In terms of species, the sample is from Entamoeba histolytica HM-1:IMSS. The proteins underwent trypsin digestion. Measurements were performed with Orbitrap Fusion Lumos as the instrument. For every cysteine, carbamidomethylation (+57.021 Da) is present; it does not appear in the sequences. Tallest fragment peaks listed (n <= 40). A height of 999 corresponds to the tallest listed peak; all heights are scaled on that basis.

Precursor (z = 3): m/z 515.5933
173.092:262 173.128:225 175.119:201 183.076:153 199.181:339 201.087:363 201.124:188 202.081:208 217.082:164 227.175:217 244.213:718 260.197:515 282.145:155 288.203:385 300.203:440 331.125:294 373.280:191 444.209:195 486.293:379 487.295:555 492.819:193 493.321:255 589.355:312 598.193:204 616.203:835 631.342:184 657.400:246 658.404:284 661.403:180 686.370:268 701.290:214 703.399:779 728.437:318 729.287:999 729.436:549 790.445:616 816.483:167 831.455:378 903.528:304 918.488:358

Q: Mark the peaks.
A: y2 (260.197), y3 (373.280), y5 (589.355), y6 (703.399), y7 (816.483), b5 (616.203), b6 (729.287), y6-NH3 (686.370), b5-H2O (598.193), a6 (701.290), int(NSE) (331.125), int(LNSE) (444.209)

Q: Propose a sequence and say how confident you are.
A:
1) M(+15.99)DHSELLNSEILK, confident, 99%

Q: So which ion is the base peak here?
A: You are looking at b6 at m/z 729.287, which corresponds to the first 6 residues (MDHSEL), charge 1+.

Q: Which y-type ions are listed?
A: y2, y3, y5, y6 and y7.

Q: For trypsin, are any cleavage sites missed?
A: Missed sites: 0.